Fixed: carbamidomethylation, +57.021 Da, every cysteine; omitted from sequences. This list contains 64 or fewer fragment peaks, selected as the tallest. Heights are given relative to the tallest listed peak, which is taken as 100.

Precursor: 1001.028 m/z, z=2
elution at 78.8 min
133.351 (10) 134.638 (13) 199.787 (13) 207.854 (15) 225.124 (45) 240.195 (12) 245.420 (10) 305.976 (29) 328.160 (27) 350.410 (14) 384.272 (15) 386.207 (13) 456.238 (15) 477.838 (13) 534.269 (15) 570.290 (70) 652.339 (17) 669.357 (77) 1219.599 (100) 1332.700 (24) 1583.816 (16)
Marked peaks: [(534.269, "y4"), (1219.599, "y10"), (1332.700, "y11 +L"), (456.238, "b4"), (570.290, "b5 +N"), (669.357, "b6 +V"), (386.207, "y3-NH3"), (225.124, "b2-H2O"), (652.339, "b6-NH3"), (328.160, "int(VNN)")]
Candidates, best first: {"(ac)-ISVNNVLPVFDNLMQQK": "40%", "none of these": "60%"}
Measured neutral mass: 2000.041 Da

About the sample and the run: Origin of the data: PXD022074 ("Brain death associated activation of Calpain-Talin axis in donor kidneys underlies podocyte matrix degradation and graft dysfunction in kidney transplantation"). Origin (species): Homo sapiens. Sample details: run type: fraction series; material: kidney cortex biopsy, pooled; fraction: gel slice 21. Protease: trypsin. Instrument = Q Exactive HF.